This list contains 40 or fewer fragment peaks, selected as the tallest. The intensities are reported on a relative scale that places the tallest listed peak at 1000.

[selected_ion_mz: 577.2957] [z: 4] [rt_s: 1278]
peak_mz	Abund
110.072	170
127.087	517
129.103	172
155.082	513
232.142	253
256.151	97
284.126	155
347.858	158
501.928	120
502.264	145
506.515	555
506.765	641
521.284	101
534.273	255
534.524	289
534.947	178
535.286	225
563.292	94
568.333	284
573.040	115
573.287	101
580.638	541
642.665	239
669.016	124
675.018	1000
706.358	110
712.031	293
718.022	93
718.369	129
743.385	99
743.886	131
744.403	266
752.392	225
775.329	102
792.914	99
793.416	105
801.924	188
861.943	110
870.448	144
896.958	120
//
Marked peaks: {"232.142": "y2", "521.284": "y9++", "347.858": "y9+++", "752.392": "y13++", "501.928": "y13+++", "801.924": "y14++", "534.947": "y14+++", "870.448": "y15++", "580.638": "y15+++", "642.665": "y16+++", "675.018": "y17+++", "506.515": "y17++++", "718.022": "y18+++", "155.082": "b2", "284.126": "b3", "743.385": "y13-H2O++", "743.886": "y13-NH3++", "792.914": "y14-H2O++", "793.416": "y14-NH3++", "861.943": "y15-NH3++", "127.087": "a2", "573.040": "parent-NH3++++", "110.072": "Imm-H", "502.264": "y13+++ isotope", "506.765": "y17++++ isotope", "535.286": "y14+++ isotope", "573.287": "parent-NH3++++ isotope"}
Peptide: GPEPWHVAYVEPSRRPTDGR
Conf.: probable, 90%
Modifications: none
Mass error: +8.0 ppm
Share of listed intensity explained: 75%
Bonds covered: 8 of 19
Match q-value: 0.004
Source protein: Glycine--tRNA ligase alpha subunit (glyQ, A0A8S0WRR2)
Taxon: Acididesulfobacillus acetoxydans
Observed mass: 2305.154 Da
Peptide ends: one end was not made by the enzyme
Order taken from the database: G1-P2, A8-E11, P12-D18, G19-R20

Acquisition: Biological source: Acididesulfobacillus acetoxydans. Sample conditions: strain: DSM 29876; material: cells; medium: anoxic basal medium with glycerol and yeast extract; time: mid-exponential phase; treatment: sulfate as electron acceptor (20 mM sulfate). The protein sample was treated with trypsin for digestion. The spectra come from Orbitrap Exploris 480, and fragmentation was by HCD.